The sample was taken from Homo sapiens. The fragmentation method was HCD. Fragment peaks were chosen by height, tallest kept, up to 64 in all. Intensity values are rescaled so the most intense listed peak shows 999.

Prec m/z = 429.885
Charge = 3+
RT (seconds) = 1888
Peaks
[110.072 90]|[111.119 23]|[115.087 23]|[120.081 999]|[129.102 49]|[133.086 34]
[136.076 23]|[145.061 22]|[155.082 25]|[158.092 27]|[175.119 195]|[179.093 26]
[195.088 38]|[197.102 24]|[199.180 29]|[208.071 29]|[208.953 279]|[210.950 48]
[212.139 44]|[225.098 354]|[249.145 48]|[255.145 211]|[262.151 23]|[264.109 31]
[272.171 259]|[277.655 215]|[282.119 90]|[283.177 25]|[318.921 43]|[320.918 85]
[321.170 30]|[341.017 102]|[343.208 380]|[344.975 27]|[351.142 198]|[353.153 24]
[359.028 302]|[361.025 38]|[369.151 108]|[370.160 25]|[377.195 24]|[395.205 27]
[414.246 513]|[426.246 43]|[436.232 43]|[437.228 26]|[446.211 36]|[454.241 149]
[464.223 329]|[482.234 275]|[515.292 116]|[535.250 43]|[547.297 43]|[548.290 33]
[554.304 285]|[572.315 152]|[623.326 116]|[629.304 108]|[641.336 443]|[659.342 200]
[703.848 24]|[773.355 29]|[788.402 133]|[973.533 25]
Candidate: SHGSIFSGTAAPR
Conf.: 99%
Other contenders: -
Mods: none | Chemical formula: C55H86N18O18 | Backbone bonds with an ion: 11 of 12 | Source protein: Neurogenic differentiation factor 1 (NEUROD1, Q13562) | Protein positions: 313-325 | Precursor neutral mass: 1286.633 Da | Order taken from the database: S1-H2
Peak annotations:
imm(H): 110.072
imm(F): 120.081
int(GS): 145.061
y1-NH3: 158.092
y1: 175.119
int(HG): 195.088
a2: 197.102
b2: 225.098
y5-H2O^2+: 249.145
y2-NH3: 255.145
b3-H2O: 264.109
y2: 272.171
y6-H2O^2+: 277.655
b3: 282.119
y7-H2O^2+: 321.170
y3: 343.208
b4-H2O: 351.142
b4: 369.151
int(HGSI): 395.205
y4: 414.246
a5: 454.241
b5-H2O: 464.223
b5: 482.234
y5: 515.292
y6-H2O: 554.304
y6: 572.315
b6: 629.304
y7-H2O: 641.336
y7: 659.342
b8: 773.355
y8-H2O: 788.402